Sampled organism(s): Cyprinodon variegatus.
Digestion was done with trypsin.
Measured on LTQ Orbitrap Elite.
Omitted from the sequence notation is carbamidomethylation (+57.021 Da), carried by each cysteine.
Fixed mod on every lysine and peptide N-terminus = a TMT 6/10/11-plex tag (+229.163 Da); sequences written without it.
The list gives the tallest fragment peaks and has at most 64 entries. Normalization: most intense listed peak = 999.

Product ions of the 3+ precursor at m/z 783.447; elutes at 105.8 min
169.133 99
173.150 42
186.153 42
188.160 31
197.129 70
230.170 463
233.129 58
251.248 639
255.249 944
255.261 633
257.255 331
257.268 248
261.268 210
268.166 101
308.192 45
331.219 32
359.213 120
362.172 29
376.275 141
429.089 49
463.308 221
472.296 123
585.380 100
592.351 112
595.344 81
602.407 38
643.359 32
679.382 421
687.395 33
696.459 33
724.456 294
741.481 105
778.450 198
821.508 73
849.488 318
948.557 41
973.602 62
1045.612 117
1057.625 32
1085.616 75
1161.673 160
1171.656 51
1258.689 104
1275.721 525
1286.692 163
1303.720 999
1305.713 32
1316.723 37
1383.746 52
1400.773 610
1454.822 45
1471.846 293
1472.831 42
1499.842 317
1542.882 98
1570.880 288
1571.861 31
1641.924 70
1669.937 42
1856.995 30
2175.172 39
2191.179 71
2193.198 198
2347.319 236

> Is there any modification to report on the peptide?
No modification to report.

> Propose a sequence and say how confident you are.
ELLRPYTSNPVAVSESK - 0.99

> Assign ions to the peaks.
169.133 = internal PV-28, 197.129 = internal PV, 230.170 = cleaved tag, 268.166 = internal PVA, 331.219 = a(1), 359.213 = b(1), 362.172 = internal PYT, 376.275 = y(1), 463.308 = y(2), 472.296 = b(2), 585.380 = b(3), 592.351 = y(3), 595.344 = b(8)^2, 643.359 = b(9)-18^2, 679.382 = y(4), 724.456 = b(4)-17, 741.481 = b(4), 778.450 = y(5), 821.508 = b(5)-17, 849.488 = y(6), 948.557 = y(7), 1045.612 = y(8), 1085.616 = b(7)-17, 1275.721 = a(9), 1286.692 = b(9)-17, 1303.720 = b(9), 1383.746 = b(10)-17, 1400.773 = b(10), 1471.846 = a(11), 1499.842 = b(11), 1542.882 = a(12), 1570.880 = b(12), 1669.937 = b(13)